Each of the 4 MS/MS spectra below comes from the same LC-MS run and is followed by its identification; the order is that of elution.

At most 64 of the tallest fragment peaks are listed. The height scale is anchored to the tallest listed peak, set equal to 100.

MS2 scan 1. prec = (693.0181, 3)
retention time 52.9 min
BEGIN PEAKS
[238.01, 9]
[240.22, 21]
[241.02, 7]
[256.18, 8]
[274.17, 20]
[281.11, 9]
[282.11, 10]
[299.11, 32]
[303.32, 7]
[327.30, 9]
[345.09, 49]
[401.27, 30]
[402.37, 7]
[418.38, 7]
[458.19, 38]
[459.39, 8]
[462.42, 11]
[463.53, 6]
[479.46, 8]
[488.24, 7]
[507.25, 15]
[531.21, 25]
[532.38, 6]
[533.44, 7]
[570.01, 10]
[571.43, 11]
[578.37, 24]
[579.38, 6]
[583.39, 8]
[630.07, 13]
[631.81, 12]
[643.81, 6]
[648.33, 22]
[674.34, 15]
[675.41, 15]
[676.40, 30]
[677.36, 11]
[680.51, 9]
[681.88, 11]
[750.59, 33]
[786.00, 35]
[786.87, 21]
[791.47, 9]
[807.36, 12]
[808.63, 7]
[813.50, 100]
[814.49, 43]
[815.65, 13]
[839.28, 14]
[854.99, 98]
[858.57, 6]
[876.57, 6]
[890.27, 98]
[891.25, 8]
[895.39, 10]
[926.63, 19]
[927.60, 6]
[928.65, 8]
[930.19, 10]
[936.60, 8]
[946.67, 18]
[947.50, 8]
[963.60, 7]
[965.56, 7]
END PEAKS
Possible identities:
- NALAHALQSSRHDC(+57.02)DLLR (confident)
Mods: carbamidomethylation on C14; Bonds covered: 10 of 17
Fragment assignments:
mz,ion
890.27,y15++
786.00,y13++
750.59,y12++
299.11,b3+
676.40,y5+
401.27,y3+
578.37,b6+
946.67,y16++
674.34,b7-NH3+
507.25,b5+
630.07,y10++
677.36,y5+ 13C
570.01,y14+++
895.39,b16++
282.11,b3-NH3+
791.47,y6+ or a8+
281.11,b3-H2O+
488.24,b10-H2O++
402.37,y3+ 13C
579.38,b6+ 13C
643.81,b12++

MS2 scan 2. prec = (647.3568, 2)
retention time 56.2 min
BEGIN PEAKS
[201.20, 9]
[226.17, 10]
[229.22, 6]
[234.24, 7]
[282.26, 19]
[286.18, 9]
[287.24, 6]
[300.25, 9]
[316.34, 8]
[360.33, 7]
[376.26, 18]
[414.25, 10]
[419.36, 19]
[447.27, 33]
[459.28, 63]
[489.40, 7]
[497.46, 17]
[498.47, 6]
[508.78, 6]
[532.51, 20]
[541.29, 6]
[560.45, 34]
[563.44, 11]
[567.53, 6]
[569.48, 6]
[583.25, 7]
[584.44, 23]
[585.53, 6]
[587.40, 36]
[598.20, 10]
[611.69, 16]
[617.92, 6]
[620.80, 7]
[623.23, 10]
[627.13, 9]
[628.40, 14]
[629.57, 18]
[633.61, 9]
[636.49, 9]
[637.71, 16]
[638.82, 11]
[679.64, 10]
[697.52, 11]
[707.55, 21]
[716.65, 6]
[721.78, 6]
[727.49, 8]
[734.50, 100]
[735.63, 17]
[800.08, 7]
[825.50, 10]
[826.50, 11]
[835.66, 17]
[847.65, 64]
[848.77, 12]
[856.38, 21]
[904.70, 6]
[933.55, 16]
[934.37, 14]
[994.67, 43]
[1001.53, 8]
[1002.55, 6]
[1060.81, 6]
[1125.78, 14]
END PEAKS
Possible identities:
- APMFIFKPQSK (confident)
Mods: none; Bonds covered: 7 of 10
Fragment assignments:
mz,ion
734.50,y6+
847.65,y7+
459.28,y4+
994.67,y8+
587.40,y5+
560.45,b5+
447.27,b4+
707.55,b6+
419.36,a4+
282.26,b3-H2O+
735.63,y6+ 13C
835.66,b7+
1125.78,y9+
848.77,y7+ 13C
563.44,y9++
300.25,b3+
234.24,y2+
904.70,a8+
1060.81,b9+
569.48,y5-H2O+
716.65,y6-H2O+

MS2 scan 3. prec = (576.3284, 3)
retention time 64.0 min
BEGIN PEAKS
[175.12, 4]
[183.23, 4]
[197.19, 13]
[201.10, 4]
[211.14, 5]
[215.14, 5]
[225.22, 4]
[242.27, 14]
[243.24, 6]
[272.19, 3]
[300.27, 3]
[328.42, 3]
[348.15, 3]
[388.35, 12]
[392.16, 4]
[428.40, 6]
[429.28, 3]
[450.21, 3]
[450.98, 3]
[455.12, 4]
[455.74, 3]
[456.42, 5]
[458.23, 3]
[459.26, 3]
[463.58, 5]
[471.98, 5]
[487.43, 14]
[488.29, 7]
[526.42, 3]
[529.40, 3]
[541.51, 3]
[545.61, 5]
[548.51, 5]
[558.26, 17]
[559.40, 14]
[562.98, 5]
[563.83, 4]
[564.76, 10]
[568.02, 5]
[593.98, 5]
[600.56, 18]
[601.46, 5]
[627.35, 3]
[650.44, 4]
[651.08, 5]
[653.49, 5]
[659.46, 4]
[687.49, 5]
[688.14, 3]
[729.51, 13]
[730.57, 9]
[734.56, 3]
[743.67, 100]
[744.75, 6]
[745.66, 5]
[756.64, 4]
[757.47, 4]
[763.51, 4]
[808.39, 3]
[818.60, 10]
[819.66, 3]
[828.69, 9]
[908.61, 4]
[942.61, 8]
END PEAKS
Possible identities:
- IKWLKDDVELVSGPK (confident)
Mods: none; Bonds covered: 8 of 14
Fragment assignments:
mz,ion
743.67,y13++
600.56,y6+
487.43,y5+
242.27,b2+
729.51,y7+
388.35,y4+
564.76,b9++
828.69,y8+
428.40,b3+
593.98,y11++
601.46,y6+ 13C
650.44,y12++
541.51,b4+

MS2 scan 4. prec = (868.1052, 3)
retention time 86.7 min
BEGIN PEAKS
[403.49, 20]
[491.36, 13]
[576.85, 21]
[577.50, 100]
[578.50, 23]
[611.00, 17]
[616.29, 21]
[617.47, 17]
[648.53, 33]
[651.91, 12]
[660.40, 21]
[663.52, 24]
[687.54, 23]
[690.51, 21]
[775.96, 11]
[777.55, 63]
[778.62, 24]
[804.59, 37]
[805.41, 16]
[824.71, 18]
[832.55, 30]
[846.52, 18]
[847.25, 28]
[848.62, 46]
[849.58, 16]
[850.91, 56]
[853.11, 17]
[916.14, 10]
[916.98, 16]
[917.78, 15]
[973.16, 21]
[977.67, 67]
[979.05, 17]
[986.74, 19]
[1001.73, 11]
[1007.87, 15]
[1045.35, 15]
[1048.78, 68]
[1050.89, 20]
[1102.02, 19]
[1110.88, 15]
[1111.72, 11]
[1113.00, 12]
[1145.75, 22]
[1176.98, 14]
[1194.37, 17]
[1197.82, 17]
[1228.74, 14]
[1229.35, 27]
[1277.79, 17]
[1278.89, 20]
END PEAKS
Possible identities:
- SSVKTLAYLFSGAQTAEAEASSGGAAK (confident)
Mods: none; Bonds covered: 13 of 26
Fragment assignments:
mz,ion
577.50,y7+
1048.78,y12+
977.67,y11+
777.55,y9+
848.62,y10+
648.53,y8+
832.55,b8-H2O+
663.52,b13++
778.62,y9+ 13C
578.50,y7+ 13C
687.54,b7+
1050.89,y22++
403.49,y5+
1197.82,b11+
1277.79,y14+
849.58,y10+ 13C
1110.88,b10+
1228.74,b26++
1111.72,b10+ 13C

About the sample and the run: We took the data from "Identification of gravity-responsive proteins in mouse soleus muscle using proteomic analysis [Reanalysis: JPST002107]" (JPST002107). Biological source: Mus musculus. The peptides come from proteins digested with trypsin. Mass spectrometer: LTQ Orbitrap Elite. Fragmentation method: CID. MS2 resolution: low (0.5 m/z tolerance).